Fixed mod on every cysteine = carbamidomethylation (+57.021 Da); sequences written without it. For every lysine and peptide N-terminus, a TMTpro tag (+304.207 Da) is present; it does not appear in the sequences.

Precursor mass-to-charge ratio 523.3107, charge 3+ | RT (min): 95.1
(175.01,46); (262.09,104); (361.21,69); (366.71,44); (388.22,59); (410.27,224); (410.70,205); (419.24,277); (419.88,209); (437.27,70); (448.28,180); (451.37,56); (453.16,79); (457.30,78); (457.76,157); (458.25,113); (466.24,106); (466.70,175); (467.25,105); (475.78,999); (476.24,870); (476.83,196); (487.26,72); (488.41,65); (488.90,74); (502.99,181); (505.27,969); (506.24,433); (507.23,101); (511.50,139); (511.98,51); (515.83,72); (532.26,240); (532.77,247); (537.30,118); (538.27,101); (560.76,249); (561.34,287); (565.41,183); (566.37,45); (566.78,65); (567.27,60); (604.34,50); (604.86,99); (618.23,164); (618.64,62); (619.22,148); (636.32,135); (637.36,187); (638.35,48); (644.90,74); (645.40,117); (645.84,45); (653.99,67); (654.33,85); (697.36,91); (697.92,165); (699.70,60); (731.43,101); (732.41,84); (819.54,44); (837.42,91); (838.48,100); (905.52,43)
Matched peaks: 175.01: y1 +R; 262.09: y2 +S; 361.21: y3 +V; 448.28: y4 +S; 505.27: y5 +G; 618.23: y6 +L; 731.43: y7 +L; 466.24: y9²⁺ +SL; 637.36: b4; 837.42: b6 +SL; 475.78: b7²⁺ +L; 532.26: b8²⁺ +L; 560.76: b9²⁺ +G; 653.99: b11²⁺ +SV; 697.36: b12²⁺ +S; 487.26: y5-H2O; 457.30: y9-H2O²⁺; 819.54: b6-H2O; 410.27: b6-H2O²⁺; 644.90: b11-H2O²⁺; 419.24: b2 or b6²⁺; 506.24: y5+i; 638.35: b4+i
Peptide call: GGFASLLLGSVSR
Certainty: 99%
Next best: none
Modified residues: only the fixed ones
Elemental formula: C64[13C]7H119N17[15N]2O20
Calculated monoisotopic mass: 1566.9054 Da
Explained intensity: 48%
Cleavages seen: 8 of 12
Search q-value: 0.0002
Source protein: Universal stress protein family (KY5_0123c, A0A291Q0F1)
Organism: Streptomyces formicae
Order taken from the database: G1-A4, S5-L6

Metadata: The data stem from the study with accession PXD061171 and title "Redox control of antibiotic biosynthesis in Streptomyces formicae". Origin (species): Streptomyces formicae. Conditions of this sample: material: whole-cell biomass; medium: SFM agar; time: 5 days growth. The digestion used trypsin. How were the spectra acquired? On Orbitrap Eclipse, using CID. Fragment tolerance: 0.5 m/z.